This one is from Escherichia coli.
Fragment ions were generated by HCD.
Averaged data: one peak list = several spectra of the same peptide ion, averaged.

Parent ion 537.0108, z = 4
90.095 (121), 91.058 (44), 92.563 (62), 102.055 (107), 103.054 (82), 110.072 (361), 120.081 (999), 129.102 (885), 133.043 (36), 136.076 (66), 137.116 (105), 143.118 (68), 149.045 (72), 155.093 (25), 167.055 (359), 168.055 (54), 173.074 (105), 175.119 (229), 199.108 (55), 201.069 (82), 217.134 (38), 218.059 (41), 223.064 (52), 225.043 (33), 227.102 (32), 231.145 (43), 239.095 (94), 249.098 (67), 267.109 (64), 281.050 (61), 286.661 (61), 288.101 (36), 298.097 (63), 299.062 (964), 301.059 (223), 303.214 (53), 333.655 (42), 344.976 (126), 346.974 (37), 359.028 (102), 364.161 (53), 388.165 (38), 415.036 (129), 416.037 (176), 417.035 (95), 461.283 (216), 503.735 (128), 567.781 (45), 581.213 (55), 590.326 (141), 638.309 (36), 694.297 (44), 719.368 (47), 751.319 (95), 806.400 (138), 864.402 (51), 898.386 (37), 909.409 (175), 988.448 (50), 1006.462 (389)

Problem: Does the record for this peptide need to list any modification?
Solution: Yes. To report: carbamidomethylation on C5.

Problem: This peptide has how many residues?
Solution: It contains 19 residues.

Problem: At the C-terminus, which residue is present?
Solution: R, that is, arginine.

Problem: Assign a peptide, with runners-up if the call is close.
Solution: FPEHC(cam)GIGIKPCSEEGTKR [0.99]

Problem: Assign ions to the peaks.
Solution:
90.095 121 ?
91.058 44 ?
92.563 62 ?
102.055 107 imm E
103.054 82 ?
110.072 361 imm H
120.081 999 imm F
129.102 885 ?
133.043 36 imm C(cam)
136.076 66 ?
137.116 105 ?
143.118 68 ?
149.045 72 ?
155.093 25 ?
167.055 359 ?
168.055 54 ?
173.074 105 ?
175.119 229 y1
199.108 55 ?
201.069 82 ?
217.134 38 a2
218.059 41 ?
223.064 52 ?
225.043 33 ?
227.102 32 ?
231.145 43 y4 2+
239.095 94 ?
249.098 67 ?
267.109 64 ?
281.050 61 ?
286.661 61 y5-H2O 2+
288.101 36 internal-PCS
298.097 63 ?
299.062 964 ?
301.059 223 ?
303.214 53 y2
333.655 42 ?
344.976 126 ?
346.974 37 ?
359.028 102 ?
364.161 53 internal-PEH
388.165 38 internal-C(cam)GIG
415.036 129 ?
416.037 176 ?
417.035 95 ?
461.283 216 y4
503.735 128 y9 2+
567.781 45 y10 2+
581.213 55 internal-PEHC(cam)G
590.326 141 y5
638.309 36 ?
694.297 44 internal-PEHC(cam)GI
719.368 47 y6
751.319 95 ?
806.400 138 y7
864.402 51 ?
898.386 37 b8
909.409 175 y8
988.448 50 y9-H2O
1006.462 389 y9

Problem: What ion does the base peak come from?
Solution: What appears at m/z 120.081 is imm F, namely the immonium ion of phenylalanine.

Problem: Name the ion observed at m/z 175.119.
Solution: The ion observed at m/z 175.119 is y1. It represents the last residue (R), charge 1+.